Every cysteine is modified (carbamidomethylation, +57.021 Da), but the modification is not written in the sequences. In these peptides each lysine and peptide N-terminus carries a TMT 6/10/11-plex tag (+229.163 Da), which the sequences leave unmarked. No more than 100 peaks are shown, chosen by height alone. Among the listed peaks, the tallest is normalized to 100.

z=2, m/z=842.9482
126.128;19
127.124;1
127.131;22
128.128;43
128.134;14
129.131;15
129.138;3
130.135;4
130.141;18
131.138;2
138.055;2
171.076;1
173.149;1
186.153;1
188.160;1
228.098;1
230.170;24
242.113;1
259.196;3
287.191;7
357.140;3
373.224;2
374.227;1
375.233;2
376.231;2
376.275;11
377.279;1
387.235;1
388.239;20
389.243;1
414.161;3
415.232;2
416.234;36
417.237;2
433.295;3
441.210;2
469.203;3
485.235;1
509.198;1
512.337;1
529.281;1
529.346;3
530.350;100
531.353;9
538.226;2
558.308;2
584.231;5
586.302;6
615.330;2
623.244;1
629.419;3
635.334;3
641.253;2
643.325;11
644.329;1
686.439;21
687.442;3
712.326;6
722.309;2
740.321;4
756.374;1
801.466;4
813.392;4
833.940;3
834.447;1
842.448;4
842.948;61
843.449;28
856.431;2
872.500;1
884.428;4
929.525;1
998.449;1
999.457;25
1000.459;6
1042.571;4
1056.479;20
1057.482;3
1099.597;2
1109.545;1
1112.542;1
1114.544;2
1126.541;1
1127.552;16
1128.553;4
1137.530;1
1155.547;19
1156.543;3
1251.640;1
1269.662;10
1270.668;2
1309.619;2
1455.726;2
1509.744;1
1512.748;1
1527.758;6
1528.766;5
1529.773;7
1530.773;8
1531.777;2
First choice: GEP(ox)GGP(ox)GADGVPGK (confidence 90%)
PTMs: oxidation on P3 and oxidation on P6
Molecular formula: C66[13C]8H119N17[15N]2O25
Calculated monoisotopic mass: 1683.8834 Da
Precursor mass error: -0.9 ppm
Bonds covered: 13 of 13
Protein: Collagen alpha-1(III) chain (COL3A1, P02461)
Position in protein: 744-757
Protein's organism: Homo sapiens
Neutral mass: 1683.882 Da
Order not fixed by the main ion series: none
Labelled peaks: 126.13: reporter ion; 127.12: reporter ion; 127.13: reporter ion; 128.13: reporter ion; 128.13: reporter ion; 129.13: reporter ion; 129.14: reporter ion; 130.14: reporter ion; 130.14: reporter ion; 131.14: reporter ion; 171.08: internal-P(ox)G; 228.10: internal-P(ox)GG; 230.17: cleaved tag; 242.11: internal-P(ox)GA; 259.20: a1; 287.19: b1; 357.14: internal-EP(ox)GG; 376.28: y1; 377.28: y1 isotope; 388.24: a2; 389.24: a2 isotope; 414.16: internal-P(ox)GADG; 416.23: b2; 417.24: b2 isotope; 433.30: y2; 469.20: internal-P(ox)GGP(ox)GA; 512.34: y3-H2O; 529.28: b3; 530.35: y3; 531.35: y3 isotope; 558.31: a4; 586.30: b4; 615.33: a5; 629.42: y4; 635.33: y12^2+; 643.33: b5; 644.33: b5 isotope; 686.44: y5; 687.44: y5 isotope; 756.37: b6; 801.47: y6; 813.39: b7; 833.94: parent-H2O^2+; 834.45: parent-H2O^2+ isotope; 842.95: parent^2+; 843.45: parent^2+ isotope; 856.43: a8; 872.50: y7; 884.43: b8; 929.53: y8; 999.46: b9; 1000.46: b9 isotope; 1042.57: y9; 1056.48: b10; 1057.48: b10 isotope; 1099.60: y10; 1127.55: a11; 1128.55: a11 isotope; 1137.53: b11-H2O; 1155.55: b11; 1156.54: b11 isotope; 1251.64: y12-H2O; 1269.66: y12; 1270.67: y12 isotope; 1309.62: b13

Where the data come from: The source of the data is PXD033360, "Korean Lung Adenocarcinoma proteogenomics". Species: Homo sapiens. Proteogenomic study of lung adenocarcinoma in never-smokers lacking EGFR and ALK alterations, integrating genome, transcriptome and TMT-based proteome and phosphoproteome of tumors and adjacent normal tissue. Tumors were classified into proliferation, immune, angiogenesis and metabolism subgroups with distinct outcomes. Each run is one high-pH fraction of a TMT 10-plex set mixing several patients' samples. Sample details: material: lung tissue; clinical group: never-smoker lung adenocarcinoma without EGFR or ALK alteration; extract: tryptic peptides, high-pH reversed-phase fraction, global proteome; fraction: 22. Digestion enzyme: trypsin. Measured on Q Exactive (HCD).